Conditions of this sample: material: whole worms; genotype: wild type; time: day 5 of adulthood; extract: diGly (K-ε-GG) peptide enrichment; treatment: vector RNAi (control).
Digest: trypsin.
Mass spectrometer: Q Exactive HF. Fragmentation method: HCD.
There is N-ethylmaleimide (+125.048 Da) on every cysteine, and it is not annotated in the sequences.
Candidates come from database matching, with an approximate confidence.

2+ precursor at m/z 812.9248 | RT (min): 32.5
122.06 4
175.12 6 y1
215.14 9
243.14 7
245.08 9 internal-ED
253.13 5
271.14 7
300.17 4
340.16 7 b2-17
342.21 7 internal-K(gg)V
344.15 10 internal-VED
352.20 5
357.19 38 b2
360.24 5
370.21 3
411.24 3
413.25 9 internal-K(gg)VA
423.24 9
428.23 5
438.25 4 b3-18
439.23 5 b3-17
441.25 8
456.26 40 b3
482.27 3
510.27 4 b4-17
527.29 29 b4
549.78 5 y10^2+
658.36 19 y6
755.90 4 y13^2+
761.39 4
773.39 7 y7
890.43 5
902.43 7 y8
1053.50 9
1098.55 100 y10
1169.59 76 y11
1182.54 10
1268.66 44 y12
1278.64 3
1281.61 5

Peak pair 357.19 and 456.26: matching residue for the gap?
The distance between the peaks is 99.07, which fits the residue mass of valine (V), 99.07.

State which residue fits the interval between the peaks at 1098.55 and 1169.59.
A residue mass of 71.04, that of alanine (A), matches the observed gap of 71.04.

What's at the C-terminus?
Arginine, R.

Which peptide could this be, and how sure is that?
NK(gg)VAPVEDGANIQR
Certainty: confident, 99%